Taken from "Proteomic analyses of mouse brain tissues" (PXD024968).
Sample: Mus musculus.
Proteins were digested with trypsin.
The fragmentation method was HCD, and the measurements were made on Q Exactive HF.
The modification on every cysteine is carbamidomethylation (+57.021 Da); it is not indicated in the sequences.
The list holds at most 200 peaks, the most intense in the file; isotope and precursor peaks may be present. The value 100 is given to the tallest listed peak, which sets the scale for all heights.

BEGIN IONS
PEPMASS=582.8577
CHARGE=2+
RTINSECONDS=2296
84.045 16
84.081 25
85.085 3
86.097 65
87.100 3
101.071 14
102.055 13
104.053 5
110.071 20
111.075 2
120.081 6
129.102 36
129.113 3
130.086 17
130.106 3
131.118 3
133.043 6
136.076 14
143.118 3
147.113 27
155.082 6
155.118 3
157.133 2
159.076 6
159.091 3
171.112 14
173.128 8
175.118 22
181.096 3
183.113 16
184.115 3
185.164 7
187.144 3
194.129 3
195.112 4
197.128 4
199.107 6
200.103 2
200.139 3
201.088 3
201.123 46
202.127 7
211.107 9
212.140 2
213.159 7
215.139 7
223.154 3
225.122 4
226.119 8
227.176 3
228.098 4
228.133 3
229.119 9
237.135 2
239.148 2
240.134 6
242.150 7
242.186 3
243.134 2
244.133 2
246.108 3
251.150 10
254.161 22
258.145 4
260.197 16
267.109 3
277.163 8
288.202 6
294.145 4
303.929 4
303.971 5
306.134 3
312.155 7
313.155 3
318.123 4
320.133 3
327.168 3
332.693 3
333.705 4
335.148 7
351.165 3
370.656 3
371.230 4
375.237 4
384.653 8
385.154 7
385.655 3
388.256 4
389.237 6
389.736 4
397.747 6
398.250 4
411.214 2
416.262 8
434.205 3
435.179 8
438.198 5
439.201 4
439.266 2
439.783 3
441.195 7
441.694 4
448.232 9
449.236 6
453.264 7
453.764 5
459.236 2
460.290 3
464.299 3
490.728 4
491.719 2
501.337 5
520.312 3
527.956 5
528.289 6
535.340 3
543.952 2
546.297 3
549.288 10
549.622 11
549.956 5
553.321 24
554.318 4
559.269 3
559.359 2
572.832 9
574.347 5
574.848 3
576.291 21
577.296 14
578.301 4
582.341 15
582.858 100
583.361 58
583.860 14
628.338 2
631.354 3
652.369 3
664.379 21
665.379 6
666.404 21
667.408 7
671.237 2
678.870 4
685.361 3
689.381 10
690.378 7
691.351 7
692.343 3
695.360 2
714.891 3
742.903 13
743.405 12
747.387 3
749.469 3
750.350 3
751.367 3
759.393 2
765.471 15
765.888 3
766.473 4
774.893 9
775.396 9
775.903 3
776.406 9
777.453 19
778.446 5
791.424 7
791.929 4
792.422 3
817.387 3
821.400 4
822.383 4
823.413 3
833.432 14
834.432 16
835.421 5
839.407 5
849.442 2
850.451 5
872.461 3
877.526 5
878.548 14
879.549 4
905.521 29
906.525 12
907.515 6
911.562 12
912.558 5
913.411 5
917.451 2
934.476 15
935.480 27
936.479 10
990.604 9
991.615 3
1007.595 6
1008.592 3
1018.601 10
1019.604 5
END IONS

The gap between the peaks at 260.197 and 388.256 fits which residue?
The observed gap, 128.059, agrees with the residue mass of glutamine (Q), 128.059.

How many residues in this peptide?
10 residues long.

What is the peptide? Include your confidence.
PRPLAELQLK
ID confidence: high, 98%

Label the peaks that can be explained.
[(84.045, "imm. E-H2O"), (84.081, "imm. K-NH3"), (85.085, "imm. K-NH3 M+1"), (86.097, "imm. L/I"), (87.100, "imm. L/I M+1"), (101.071, "imm. Q"), (102.055, "imm. E"), (129.102, "y1-H2O"), (129.113, "imm. R"), (130.086, "y1-NH3"), (130.106, "y1-H2O M+1"), (147.113, "y1"), (237.135, "b2-NH3"), (242.186, "y2-H2O"), (254.161, "b2"), (260.197, "y2"), (332.693, "b6++"), (371.230, "y3-NH3"), (388.256, "y3"), (389.237, "b7++"), (389.736, "b7++ M+1"), (453.264, "b8++"), (453.764, "b8++ M+1"), (464.299, "b4"), (501.337, "y4"), (535.340, "b5"), (574.347, "parent-NH3++"), (574.848, "parent-NH3++ M+1"), (582.858, "parent++"), (583.361, "parent++ M+1"), (583.860, "parent++ M+2"), (652.369, "internal PLAELQ"), (664.379, "b6"), (665.379, "b6 M+1"), (749.469, "a7"), (777.453, "b7"), (877.526, "a8"), (905.521, "b8"), (906.525, "b8 M+1"), (911.562, "y8"), (912.558, "y8 M+1"), (990.604, "a9"), (991.615, "a9 M+1"), (1018.601, "b9"), (1019.604, "b9 M+1")]